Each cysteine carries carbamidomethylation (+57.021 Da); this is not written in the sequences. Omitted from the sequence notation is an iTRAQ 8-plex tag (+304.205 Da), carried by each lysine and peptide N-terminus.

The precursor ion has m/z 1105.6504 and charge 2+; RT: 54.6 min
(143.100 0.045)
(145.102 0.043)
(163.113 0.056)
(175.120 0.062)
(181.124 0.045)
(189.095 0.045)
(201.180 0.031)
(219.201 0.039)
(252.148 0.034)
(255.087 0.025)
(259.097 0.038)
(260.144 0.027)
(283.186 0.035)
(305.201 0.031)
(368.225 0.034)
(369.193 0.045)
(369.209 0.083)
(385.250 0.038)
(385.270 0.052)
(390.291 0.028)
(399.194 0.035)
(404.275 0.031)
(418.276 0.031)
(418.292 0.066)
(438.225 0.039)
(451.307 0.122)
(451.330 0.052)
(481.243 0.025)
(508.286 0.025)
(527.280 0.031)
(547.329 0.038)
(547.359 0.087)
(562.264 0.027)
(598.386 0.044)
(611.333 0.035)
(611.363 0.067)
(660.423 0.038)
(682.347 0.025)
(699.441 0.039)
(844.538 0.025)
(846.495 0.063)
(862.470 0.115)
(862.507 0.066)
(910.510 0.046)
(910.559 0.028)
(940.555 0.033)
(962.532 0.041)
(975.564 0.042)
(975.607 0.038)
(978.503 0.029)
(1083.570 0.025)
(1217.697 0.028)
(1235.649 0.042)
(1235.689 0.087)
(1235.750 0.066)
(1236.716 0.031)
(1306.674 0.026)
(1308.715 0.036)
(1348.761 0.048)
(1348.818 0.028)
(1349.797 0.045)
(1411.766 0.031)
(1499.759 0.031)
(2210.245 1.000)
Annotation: y1 +R (175.120), y3 +PL (385.250), y5 +PE (611.363), y8 +SLV (910.510), y11 +PVE (1235.689), y12 +I (1348.761), b1 +L (418.292), b2 +E (547.329), b3 +L (660.423), b5 +SD (862.470), b6 +I (975.564), y3-NH3 (368.225), y11-H2O (1217.697), a1 (390.291), prec (2210.245)
Proposed peptide: LELSDIPVESLVPEPLR 0.99
Modified residues: only the fixed ones
Error: +15.8 ppm
Intensity explained: 46%
Backbone bonds with an ion: 9 of 16
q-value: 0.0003
Measured neutral mass: 2209.286 Da
Order not fixed by the main ion series: S4-D5, P7-E9, S10-V12, P13-E14, P15-L16

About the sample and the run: Sample source (organism): Arachis hypogaea. Recorded for this sample: run type: fraction series; material: shell; extract: high-pH reversed-phase peptide fraction; itraq channels: mixed treatment conditions. Proteins were subjected to digestion with trypsin. The spectra were recorded on TripleTOF 5600.